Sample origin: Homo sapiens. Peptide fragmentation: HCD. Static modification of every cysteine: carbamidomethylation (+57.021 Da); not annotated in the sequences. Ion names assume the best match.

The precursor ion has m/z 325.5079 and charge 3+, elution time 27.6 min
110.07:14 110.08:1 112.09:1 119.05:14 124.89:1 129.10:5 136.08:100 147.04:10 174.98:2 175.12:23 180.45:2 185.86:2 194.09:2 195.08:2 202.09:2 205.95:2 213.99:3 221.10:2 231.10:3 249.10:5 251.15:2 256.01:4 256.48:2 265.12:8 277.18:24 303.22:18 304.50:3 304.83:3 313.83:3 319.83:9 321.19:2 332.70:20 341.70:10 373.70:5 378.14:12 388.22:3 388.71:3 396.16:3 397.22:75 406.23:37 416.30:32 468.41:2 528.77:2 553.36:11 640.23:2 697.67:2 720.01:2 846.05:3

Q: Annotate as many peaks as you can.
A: immonium Y (136.08); y6-H2O++ (397.22); y6++ (406.23); y3+ (416.30); y4++ (277.18); y1+ (175.12); y5-H2O++ (332.70); y2+ (303.22); immonium H (110.07); internal-EEH-H2O (378.14); y4+ (553.36); y5++ (341.70); precursor-NH3+++ (319.83); a2+ (265.12); internal-EEH (396.16); internal-HL (251.15); immonium R-NH3 (112.09)

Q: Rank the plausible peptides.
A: YEEHLKR (confidence 0.99)